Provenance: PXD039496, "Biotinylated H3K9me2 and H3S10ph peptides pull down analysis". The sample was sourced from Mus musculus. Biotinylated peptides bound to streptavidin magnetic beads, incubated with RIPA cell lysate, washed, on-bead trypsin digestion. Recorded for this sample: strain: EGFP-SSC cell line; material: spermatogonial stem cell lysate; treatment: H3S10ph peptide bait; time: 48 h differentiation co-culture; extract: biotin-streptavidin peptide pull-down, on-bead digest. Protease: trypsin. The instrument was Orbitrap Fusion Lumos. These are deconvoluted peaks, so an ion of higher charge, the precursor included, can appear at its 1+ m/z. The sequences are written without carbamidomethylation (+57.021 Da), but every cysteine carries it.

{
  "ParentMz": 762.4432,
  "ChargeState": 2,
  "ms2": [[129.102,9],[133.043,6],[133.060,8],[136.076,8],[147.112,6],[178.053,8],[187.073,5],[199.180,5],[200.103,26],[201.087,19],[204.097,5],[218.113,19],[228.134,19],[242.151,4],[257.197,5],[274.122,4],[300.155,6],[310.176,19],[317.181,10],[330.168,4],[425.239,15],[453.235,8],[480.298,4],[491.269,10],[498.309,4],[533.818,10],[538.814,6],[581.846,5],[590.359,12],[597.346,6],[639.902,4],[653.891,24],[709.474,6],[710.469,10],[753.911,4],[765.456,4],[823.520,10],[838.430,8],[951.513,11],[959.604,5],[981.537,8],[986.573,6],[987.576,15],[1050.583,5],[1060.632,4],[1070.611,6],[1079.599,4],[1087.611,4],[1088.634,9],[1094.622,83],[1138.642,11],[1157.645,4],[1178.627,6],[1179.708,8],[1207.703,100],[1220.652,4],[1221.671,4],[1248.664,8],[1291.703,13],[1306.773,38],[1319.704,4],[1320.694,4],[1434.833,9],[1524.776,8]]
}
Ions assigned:
1207.703	b12+
1094.622	b11+
1306.773	b13+
200.103	y2-H2O+
653.891	b13++
201.087	y2-NH3+
228.134	internal VQ
218.113	y2+
317.181	y3+
491.269	b10++
1434.833	b14+
1179.708	a12+
981.537	b10+
300.155	y3-NH3+
538.814	b11-H2O++
257.197	b2+
765.456	b8+
330.168	internal SEL
Top hit: KKPAGPSVSELIVQA
Estimated probability: 0.99
Mods: none; Elemental formula: C68H118N18O21; Calculated monoisotopic mass: 1522.8719 Da; Error: -0.0 ppm; Share of listed intensity explained: 55%; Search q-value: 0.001; Observed mass: 1522.872 Da; Termini: one end was not made by the enzyme; Residues whose order the peaks leave open: P3-V8, S9-E10